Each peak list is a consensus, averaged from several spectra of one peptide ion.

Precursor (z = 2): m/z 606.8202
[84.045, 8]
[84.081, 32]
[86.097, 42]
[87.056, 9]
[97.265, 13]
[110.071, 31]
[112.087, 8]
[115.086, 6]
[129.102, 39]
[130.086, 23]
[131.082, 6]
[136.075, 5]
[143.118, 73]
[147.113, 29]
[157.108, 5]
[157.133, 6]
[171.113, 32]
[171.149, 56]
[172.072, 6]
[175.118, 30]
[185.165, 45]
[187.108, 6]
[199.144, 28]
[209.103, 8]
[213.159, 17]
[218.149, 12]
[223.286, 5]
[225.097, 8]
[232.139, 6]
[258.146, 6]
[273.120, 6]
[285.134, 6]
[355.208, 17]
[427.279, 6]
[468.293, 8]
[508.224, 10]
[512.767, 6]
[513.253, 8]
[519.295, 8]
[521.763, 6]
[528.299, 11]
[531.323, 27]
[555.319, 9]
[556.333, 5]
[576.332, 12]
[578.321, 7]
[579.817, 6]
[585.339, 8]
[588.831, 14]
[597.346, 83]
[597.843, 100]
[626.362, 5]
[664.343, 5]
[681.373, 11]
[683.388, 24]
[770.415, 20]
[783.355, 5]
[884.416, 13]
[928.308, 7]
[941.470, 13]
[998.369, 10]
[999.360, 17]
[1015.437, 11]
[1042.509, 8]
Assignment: GITGNSGASLHAK (confident)
Chemical formula: C50H85N17O18
Theoretical neutral mass: 1211.6258 Da
Explained intensity: 41%
Bonds covered: 10 of 12
Fragment assignments:
[84.045, 8] "unassigned"
[84.081, 32] "imm(K-NH3)"
[86.097, 42] "imm(L/I)"
[87.056, 9] "imm(N)"
[97.265, 13] "unassigned"
[110.071, 31] "imm(H)"
[112.087, 8] "unassigned"
[115.086, 6] "unassigned"
[129.102, 39] "y1-H2O"
[130.086, 23] "y1-NH3"
[131.082, 6] "unassigned"
[136.075, 5] "unassigned"
[143.118, 73] "a2"
[147.113, 29] "y1"
[157.108, 5] "unassigned"
[157.133, 6] "unassigned"
[171.113, 32] "b2"
[171.149, 56] "unassigned"
[172.072, 6] "unassigned"
[175.118, 30] "unassigned"
[185.165, 45] "unassigned"
[187.108, 6] "unassigned"
[199.144, 28] "unassigned"
[209.103, 8] "unassigned"
[213.159, 17] "unassigned"
[218.149, 12] "y2"
[223.286, 5] "unassigned"
[225.097, 8] "unassigned"
[232.139, 6] "unassigned"
[258.146, 6] "unassigned"
[273.120, 6] "internal TGN"
[285.134, 6] "unassigned"
[355.208, 17] "y3"
[427.279, 6] "unassigned"
[468.293, 8] "y4"
[508.224, 10] "unassigned"
[512.767, 6] "y11-H2O²⁺"
[513.253, 8] "y11-NH3²⁺"
[519.295, 8] "unassigned"
[521.763, 6] "y11²⁺"
[528.299, 11] "unassigned"
[531.323, 27] "unassigned"
[555.319, 9] "y5"
[556.333, 5] "unassigned"
[576.332, 12] "unassigned"
[578.321, 7] "unassigned"
[579.817, 6] "unassigned"
[585.339, 8] "unassigned"
[588.831, 14] "unassigned"
[597.346, 83] "unassigned"
[597.843, 100] "unassigned"
[626.362, 5] "y6"
[664.343, 5] "unassigned"
[681.373, 11] "unassigned"
[683.388, 24] "y7"
[770.415, 20] "y8"
[783.355, 5] "unassigned"
[884.416, 13] "unassigned"
[928.308, 7] "unassigned"
[941.470, 13] "y10"
[998.369, 10] "unassigned"
[999.360, 17] "unassigned"
[1015.437, 11] "unassigned"
[1042.509, 8] "y11"

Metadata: The sample was taken from Escherichia coli. Fragmentation was carried out by HCD.